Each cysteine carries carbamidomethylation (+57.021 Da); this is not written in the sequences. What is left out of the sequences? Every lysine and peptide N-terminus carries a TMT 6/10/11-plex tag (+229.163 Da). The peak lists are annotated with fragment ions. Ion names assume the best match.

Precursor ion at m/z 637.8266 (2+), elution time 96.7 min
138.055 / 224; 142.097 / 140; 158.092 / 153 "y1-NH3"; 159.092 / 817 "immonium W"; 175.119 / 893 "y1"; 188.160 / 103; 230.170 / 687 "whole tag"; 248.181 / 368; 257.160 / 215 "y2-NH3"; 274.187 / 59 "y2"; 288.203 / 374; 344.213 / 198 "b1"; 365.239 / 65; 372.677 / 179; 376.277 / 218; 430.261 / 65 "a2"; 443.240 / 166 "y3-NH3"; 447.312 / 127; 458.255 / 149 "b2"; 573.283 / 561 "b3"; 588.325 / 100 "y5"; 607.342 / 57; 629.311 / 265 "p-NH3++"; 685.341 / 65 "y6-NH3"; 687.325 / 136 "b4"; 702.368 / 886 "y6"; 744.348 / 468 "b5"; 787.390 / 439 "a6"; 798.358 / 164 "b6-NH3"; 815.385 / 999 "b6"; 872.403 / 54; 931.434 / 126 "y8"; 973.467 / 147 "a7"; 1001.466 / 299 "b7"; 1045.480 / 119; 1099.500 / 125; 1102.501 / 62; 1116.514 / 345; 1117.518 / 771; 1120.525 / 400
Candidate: NNDNGAWVR - 0.99
Intensity explained: 68%; Bonds covered: 8 of 8; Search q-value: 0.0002; From protein: Cell surface hyaluronidase CEMIP2 (CEMIP2, Q9UHN6); Position in protein: 782-790; Species: Homo sapiens

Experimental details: Taxonomy: Homo sapiens. The sample: material: lung tissue; clinical group: never-smoker lung adenocarcinoma without EGFR or ALK alteration; extract: tryptic peptides, high-pH reversed-phase fraction, global proteome; fraction: 24. Digestion of the proteins employed trypsin. Precursors were fragmented using HCD; instrument: Q Exactive.